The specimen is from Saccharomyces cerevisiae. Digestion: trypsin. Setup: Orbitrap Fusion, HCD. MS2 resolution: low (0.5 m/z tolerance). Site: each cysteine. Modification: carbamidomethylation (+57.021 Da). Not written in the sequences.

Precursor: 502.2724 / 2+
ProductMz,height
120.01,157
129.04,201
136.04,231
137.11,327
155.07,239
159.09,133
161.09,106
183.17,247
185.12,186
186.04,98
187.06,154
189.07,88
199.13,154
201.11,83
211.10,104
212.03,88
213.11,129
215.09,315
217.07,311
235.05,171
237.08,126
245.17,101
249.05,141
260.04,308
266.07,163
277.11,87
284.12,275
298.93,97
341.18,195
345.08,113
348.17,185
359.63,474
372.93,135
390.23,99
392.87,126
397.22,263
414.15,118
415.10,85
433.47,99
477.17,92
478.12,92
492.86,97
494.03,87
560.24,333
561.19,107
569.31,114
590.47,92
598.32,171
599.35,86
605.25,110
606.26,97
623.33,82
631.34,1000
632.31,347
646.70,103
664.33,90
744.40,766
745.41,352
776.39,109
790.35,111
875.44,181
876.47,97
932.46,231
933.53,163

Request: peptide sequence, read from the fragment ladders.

With a charge of 2+, the precursor at m/z 502.2724 amounts to 1002.530 Da as a neutral molecule.

y ions, from the C-terminus, starting at water plus a proton (19.018):
y? 155.07: +136.05 = a gap (residues unknown)
y? 284.12: +129.05 = E
y? 397.22: +113.10 = L/I
y? 560.24: +163.02 = Y
y? 631.34: +71.10 = A
y? 744.40: +113.06 = L/I
y? 875.44: +131.04 = M
y? 932.46: +57.02 = G
Delta mass, final y ion to intact peptide (MH+): 71.08 = A

Take a proton (1.007) as the start and read the b series from the N-terminus:
b? 129.04: +128.03 = a gap consistent with K/Q, or A + G
b? 260.04: +131.00 = M

Result: AGMLAYLE<gap 136.05>, incomplete where a mass is shown. Each L may be isoleucine.

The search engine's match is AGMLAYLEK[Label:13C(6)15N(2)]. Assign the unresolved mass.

K[Label:13C(6)15N(2)] accounts for the 136.05 gap (calc. 136.109).
Total: 1002.530 Da calculated, 1002.530 Da from the precursor.

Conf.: confident, 99%
Ion assignments:
155.07 → y1
284.12 → y2
397.22 → y3
560.24 → y4
631.34 → y5
744.40 → y6
372.93 → y6(2+)
875.44 → y7
932.46 → y8
129.04 → b2
260.04 → b3
137.11 → y1-18
136.04 → Y immonium
561.19 → y4 M+1
632.31 → y5 M+1
745.41 → y6 M+1
876.47 → y7 M+1
933.53 → y8 M+1